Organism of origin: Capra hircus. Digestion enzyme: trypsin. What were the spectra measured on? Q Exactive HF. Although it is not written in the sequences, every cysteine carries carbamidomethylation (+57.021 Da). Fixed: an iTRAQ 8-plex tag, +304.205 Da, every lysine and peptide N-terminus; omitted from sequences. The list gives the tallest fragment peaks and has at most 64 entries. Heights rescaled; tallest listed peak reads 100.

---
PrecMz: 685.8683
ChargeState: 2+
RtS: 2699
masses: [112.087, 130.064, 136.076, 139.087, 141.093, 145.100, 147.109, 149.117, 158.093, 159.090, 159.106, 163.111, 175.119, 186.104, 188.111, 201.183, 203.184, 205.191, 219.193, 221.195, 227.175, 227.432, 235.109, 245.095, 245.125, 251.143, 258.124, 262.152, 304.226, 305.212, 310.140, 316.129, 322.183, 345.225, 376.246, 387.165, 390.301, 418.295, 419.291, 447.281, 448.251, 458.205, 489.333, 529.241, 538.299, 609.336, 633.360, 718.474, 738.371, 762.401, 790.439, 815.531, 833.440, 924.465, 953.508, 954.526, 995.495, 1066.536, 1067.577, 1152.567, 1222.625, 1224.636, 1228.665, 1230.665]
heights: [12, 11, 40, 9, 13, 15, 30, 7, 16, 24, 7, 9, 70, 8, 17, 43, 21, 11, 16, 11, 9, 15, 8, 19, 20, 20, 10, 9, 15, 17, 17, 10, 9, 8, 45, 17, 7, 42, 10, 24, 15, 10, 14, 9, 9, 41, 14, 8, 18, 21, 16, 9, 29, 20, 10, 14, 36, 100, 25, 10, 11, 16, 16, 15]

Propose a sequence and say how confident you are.
AAWEAYLSR (prob. 99%)

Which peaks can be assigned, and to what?
y1 +R at 175.119 | y2 +S at 262.152 | y4 +YL at 538.299 | y5 +A at 609.336 | y6 +E at 738.371 | y7 +W at 924.465 | y8 +A at 995.495 | b1 +A at 376.246 | b2 +A at 447.281 | b3 +W at 633.360 | b4 +E at 762.401 | b5 +A at 833.440 | y1-NH3 at 158.093 | y2-NH3 at 245.125 | a2 at 419.291 | internal AWE at 387.165 | internal AWEA at 458.205 | R-NH3 immonium at 112.087 | Y immonium at 136.076 | W immonium at 159.090 | intact tag at 305.212

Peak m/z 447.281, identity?
The peak at m/z 447.281 is b2: the first 2 residues (AA), charge 1+.

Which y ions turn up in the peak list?
y1, y2, y4, y5, y6, y7 and y8.

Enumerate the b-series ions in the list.
b1, b2, b3, b4 and b5.

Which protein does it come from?
Uridine 5'-monophosphate synthase (UMPS, A0A452G192), residues 496 to 504.